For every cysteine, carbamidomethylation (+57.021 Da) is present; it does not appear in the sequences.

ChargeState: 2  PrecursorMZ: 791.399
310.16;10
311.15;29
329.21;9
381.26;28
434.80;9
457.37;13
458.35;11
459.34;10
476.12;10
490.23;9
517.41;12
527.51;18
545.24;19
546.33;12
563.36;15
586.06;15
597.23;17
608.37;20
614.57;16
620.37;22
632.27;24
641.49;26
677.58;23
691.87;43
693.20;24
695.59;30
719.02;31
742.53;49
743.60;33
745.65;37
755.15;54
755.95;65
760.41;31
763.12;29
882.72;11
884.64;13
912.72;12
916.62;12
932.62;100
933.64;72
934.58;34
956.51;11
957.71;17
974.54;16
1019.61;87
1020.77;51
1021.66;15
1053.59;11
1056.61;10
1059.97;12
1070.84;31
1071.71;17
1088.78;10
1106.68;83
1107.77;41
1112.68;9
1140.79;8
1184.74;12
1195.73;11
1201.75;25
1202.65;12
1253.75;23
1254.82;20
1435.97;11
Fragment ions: y2 +YK = 310.16; y3 +A = 381.26; y5 +NI = 608.37; y8 +PNL = 932.62; y9 +S = 1019.61; y10 +S = 1106.68; y11 +F = 1253.75; b3 +EAQ = 329.21; b5 +FS = 563.36; b9 = 974.54; b11 +NI = 1201.75; b3-H2O = 311.15; b5-H2O = 545.24; b6-H2O = 632.27; b9-H2O = 956.51; b11-NH3 = 1184.74; y8 M+1 = 933.64; y9 M+1 = 1020.77; y10 M+1 = 1107.77; b11 M+1 = 1202.65; y11 M+1 = 1254.82
Possible sequences:
  EAQFSSPNLNIAYK (very high)
Calculated mass: 1580.7835 Da
Share of listed intensity explained: 44%
Bond coverage: 7 of 13
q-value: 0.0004
Order taken from the database: E1-Q3, P7-L9, N10-I11, Y13-K14

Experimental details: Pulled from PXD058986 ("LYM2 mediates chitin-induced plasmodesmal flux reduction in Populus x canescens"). In terms of species, the sample is from Populus tremula x Populus alba. Sample details: strain: INRA 717-1B4; material: leaf; extract: chitin bead affinity pull-down, SDS-PAGE gel slice in-gel tryptic digest. Peptides were produced with trypsin as the protease. Source instrument: LTQ Orbitrap Velos. MS2 resolution: low (0.5 m/z tolerance).